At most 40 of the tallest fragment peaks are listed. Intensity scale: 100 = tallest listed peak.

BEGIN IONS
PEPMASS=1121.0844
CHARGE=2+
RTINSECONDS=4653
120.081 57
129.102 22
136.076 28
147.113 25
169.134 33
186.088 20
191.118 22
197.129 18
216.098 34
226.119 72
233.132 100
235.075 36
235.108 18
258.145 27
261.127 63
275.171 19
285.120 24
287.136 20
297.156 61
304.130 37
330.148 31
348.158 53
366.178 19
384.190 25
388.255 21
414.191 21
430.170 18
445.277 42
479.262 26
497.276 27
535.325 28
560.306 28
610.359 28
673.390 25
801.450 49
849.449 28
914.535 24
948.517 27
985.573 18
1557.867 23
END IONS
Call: AFSGASYPQASLIVNAEFLQK
Estimated probability: 90%
Close rivals: none
PTMs: none
Mass error: +2.9 ppm
Share of listed intensity explained: 47%
Bond coverage: 7 of 20
Taxon: Treponema denticola
Neutral mass: 2240.154 Da
Stretches of unproven order: A1-Y7, P8-I13, N15-E17
Ions assigned: 120.081 is immonium F; 129.102 is y1-H2O; 136.076 is immonium Y; 147.113 is y1; 191.118 is a2; 216.098 is int(SGA); 258.145 is y2-NH3; 275.171 is y2; 287.136 is int(QAS); 297.156 is int(PQA); 330.148 is int(SYP-H2O); 348.158 is int(SYP); 384.190 is int(PQAS); 388.255 is y3; 497.276 is int(PQASL); 535.325 is y4; 610.359 is int(PQASLI); 849.449 is y7; 948.517 is y8; 1557.867 is y14

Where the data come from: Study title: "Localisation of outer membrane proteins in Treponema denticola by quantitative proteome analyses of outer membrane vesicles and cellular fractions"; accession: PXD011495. The origin of the sample is Treponema denticola ATCC 35405. Conditions of this sample: strain: ATCC 35405. The peptides come from proteins digested with trypsin. Setup: Q Exactive, HCD.